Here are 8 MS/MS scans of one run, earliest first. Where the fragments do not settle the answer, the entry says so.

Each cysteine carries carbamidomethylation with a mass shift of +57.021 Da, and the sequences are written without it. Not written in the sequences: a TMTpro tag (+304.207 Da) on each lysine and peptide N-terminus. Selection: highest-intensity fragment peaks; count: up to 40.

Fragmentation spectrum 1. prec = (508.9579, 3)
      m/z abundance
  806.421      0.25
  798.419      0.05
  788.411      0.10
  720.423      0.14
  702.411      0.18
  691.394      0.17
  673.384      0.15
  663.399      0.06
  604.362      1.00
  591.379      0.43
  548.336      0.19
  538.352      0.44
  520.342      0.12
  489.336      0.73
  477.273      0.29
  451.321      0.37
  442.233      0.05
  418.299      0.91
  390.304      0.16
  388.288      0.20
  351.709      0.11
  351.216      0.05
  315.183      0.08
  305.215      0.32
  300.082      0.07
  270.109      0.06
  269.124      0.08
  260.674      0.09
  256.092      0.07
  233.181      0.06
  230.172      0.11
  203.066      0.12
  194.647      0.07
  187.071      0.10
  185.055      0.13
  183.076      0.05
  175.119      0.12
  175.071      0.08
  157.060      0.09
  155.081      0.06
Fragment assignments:
451.32 y1 +K
520.34 y2 +S[Dehydrated]
260.67 y2++
591.38 y3 +A
418.30 b1 +L
489.34 b2 +A
604.36 b3 +D
691.39 b4 +S
806.42 b5 +D
702.41 y4-NH3
351.22 y4-H2O++
351.71 y4-NH3++
673.38 b4-H2O
788.41 b5-H2O
390.30 a1
663.40 a4
175.07 internal-DS-CO
185.06 internal-DS-H2O
187.07 internal-AD
203.07 internal-DS
269.12 internal-QAS[Dehydrated]
305.22 tag ion
Top candidate: LADSDQAS[Dehydrated]K
Confidence: medium, 80%

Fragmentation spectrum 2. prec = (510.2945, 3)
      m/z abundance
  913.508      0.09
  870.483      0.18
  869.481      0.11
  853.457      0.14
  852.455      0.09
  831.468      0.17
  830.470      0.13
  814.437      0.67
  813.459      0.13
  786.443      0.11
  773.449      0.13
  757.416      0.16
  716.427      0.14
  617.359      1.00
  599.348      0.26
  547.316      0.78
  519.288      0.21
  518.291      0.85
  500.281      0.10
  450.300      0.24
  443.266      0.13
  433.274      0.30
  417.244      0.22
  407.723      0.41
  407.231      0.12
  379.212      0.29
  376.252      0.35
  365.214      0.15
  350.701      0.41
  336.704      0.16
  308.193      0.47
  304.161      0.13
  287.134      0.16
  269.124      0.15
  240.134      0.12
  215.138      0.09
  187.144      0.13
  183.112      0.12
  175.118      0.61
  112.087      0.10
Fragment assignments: -
Top candidate: unidentified

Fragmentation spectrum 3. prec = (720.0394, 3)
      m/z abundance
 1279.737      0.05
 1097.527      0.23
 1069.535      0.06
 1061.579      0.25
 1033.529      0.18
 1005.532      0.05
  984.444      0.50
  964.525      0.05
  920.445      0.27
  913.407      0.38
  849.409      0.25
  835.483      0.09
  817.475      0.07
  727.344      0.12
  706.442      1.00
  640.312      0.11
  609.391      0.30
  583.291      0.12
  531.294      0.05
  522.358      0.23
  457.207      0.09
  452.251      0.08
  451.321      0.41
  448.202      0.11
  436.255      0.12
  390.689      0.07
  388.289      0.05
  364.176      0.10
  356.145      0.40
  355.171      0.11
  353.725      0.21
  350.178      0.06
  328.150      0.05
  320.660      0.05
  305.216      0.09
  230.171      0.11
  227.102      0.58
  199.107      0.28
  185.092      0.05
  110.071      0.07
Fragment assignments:
451.32 y1 +K
522.36 y2 +A
609.39 y3 +S
706.44 y4 +P
353.73 y4++
835.48 y5 +E
964.53 y6 +E
1061.58 y7 +P
531.29 y7++
436.26 b1 +M
583.29 b2 +M[Oxidation]
640.31 b3 +G
727.34 b4 +S
913.41 b6 +AD
984.44 b7 +A
1097.53 b8 +L
817.48 y5-H2O
849.41 b6-CH4SO
920.45 b7-CH4SO
1033.53 b8-CH4SO
1069.54 a8
185.09 internal-PS
199.11 internal-PE-CO
227.10 internal-PE
356.15 internal-PEE
305.22 tag ion
Top candidate: MM[Oxidation]GSADALPEEPSAK
Confidence: low, 50%
Alternatives: M[Oxidation]MGSADALPEEPSAK [low, 45%]
These differ only in where the modification sits.

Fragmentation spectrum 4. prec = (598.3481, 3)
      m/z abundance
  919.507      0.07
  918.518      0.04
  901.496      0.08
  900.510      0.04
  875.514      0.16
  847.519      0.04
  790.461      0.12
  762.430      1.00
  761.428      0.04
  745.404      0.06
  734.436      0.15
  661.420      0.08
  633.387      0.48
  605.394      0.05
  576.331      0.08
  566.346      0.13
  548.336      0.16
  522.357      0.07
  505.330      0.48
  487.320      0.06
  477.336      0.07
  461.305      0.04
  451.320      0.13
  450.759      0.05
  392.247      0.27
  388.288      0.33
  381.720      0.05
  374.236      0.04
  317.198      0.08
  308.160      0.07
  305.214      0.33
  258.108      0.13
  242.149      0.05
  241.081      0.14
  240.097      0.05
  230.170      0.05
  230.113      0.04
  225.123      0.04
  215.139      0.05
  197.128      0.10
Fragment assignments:
451.32 y1 +K
548.34 y2 +D[Dehydrated]
661.42 y3 +L
790.46 y4 +E
918.52 y5 +Q
392.25 b1 +S
505.33 b2 +I
633.39 b3 +Q
762.43 b4 +E
875.51 b5 +I
900.51 y5-H2O
901.50 y5-NH3
450.76 y5-H2O++
487.32 b2-H2O
745.40 b4-NH3
477.34 a2
605.39 a3
734.44 a4
847.52 a5
230.11 internal-QE-CO
240.10 internal-QE-H2O
242.15 internal-IQ
258.11 internal-QE
305.21 tag ion
Top candidate: SIQEIQELD[Dehydrated]K
Confidence: medium, 65%
Alternatives: SIQEIQE[Dehydrated]LDK [very low, 20%]
These differ only in where the modification sits.

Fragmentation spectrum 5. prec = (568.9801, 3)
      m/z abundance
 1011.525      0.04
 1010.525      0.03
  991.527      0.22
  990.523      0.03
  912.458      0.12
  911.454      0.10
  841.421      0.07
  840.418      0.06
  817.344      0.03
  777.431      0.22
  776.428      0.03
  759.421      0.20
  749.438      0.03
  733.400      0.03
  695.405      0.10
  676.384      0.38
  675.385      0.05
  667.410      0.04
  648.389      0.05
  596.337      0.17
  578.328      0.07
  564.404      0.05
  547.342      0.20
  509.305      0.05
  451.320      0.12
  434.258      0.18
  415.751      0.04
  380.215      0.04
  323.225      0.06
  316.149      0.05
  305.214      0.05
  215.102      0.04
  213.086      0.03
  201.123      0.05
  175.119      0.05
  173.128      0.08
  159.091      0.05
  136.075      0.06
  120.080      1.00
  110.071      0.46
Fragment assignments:
175.12 y1 +R
840.42 y7
911.45 y8 +A
1010.53 y9 +V
509.31 b2 +GF
596.34 b3 +S
695.41 b4 +V
578.33 b3-H2O
667.41 a4
120.08 F immonium
305.21 tag ion
841.42 y7 iso1
Top candidate: GFSVVADT[Dehydrated]PELQR
Confidence: low, 45%
Alternatives: GFSVVAD[Dehydrated]TPELQR [very low, 20%]; GFSVVADTPE[Dehydrated]LQR [very low, 20%]
These differ only in where the modification sits.

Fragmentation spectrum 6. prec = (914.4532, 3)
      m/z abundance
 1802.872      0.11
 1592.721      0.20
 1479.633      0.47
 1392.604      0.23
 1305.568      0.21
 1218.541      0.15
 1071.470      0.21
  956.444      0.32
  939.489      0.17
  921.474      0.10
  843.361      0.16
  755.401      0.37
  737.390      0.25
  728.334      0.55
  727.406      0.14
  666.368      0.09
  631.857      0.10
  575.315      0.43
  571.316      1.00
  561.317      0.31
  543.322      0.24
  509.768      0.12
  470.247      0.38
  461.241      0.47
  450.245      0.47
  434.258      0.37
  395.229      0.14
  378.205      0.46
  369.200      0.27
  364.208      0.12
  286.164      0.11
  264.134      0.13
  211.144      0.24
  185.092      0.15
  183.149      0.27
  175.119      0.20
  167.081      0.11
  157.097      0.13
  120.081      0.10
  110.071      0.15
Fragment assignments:
175.12 y1 +R
450.25 y3 +FQ
728.33 y5 +YD
843.36 y6 +D
956.44 y7 +L
1071.47 y8 +D
1218.54 y9 +F
1305.57 y10 +S
1392.60 y11 +S
1479.63 y12 +S
1592.72 y13 +L
1802.87 y15 +PL
434.26 b1 +E
571.32 b2 +H
286.16 b2++
755.40 b4 +PS
378.21 b4++
939.49 b6 +PS
470.25 b6++
575.32 b8++ +PL
631.86 b9++ +L
737.39 b4-H2O
369.20 b4-H2O++
921.47 b6-H2O
461.24 b6-H2O++
509.77 b7-H2O++
666.37 b10-H2O++
543.32 a2
727.41 a4
157.10 internal-PS-CO
167.08 internal-PS-H2O
183.15 internal-PL-CO
185.09 internal-PS
211.14 internal-PL
395.23 internal-PSPL
110.07 H immonium
120.08 F immonium
Top candidate: EHPSPSPLLSSSFDLDYDFQR
Confidence: high, 99%

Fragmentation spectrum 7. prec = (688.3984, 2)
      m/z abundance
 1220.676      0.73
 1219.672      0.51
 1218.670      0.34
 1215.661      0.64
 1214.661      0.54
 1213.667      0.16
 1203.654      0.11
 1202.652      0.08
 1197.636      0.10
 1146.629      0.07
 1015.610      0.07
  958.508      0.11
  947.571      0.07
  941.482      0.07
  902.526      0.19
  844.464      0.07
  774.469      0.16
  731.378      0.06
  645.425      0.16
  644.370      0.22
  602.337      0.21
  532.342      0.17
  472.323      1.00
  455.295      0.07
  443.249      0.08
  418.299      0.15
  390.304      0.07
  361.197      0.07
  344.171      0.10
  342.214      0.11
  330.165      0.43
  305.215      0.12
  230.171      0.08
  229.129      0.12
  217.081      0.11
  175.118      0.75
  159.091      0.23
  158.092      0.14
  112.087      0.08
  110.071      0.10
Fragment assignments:
175.12 y1 +R
361.20 y2 +W
602.34 y4 +QL
731.38 y5 +E
844.46 y6 +I
958.51 y7 +N
418.30 b1 +I
532.34 b2 +N
645.43 b3 +I
774.47 b4 +E
902.53 b5 +Q
1015.61 b6 +L
158.09 y1-NH3
344.17 y2-NH3
941.48 y7-NH3
390.30 a1
112.09 R-NH3 immonium
159.09 W immonium
305.22 tag ion
Top candidate: INIEQLWR
Confidence: fairly high, 90%

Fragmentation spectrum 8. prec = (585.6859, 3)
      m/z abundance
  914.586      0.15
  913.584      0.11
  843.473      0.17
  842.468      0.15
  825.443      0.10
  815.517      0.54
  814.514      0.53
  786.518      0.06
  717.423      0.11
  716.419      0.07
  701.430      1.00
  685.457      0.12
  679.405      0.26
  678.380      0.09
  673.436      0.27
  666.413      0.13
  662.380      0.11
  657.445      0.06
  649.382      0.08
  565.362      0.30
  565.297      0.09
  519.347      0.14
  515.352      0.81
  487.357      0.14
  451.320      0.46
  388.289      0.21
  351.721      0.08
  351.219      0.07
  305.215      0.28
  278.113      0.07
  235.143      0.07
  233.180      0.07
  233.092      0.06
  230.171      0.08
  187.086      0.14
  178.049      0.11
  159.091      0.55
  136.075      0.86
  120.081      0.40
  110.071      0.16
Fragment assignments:
451.32 y1 +K
565.36 y2 +N
679.41 y3 +N
842.47 y4 +Y
515.35 b2 +PL
701.43 b3 +W
814.51 b4 +L
913.58 b5 +V
662.38 y3-NH3
825.44 y4-NH3
487.36 a2
673.44 a3
786.52 a4
278.11 internal-YN
136.08 Y immonium
159.09 W immonium
305.22 tag ion
815.52 b4 iso1
Top candidate: PLWLVYNNK
Confidence: high, 99%

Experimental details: Sample source (organism): Homo sapiens. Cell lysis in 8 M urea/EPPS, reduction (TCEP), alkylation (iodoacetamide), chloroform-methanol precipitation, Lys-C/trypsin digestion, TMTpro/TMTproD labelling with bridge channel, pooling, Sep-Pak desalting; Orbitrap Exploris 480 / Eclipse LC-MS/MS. Recorded for this sample: material: cells. Peptides were generated by digestion with trypsin. Ions fragmented via HCD.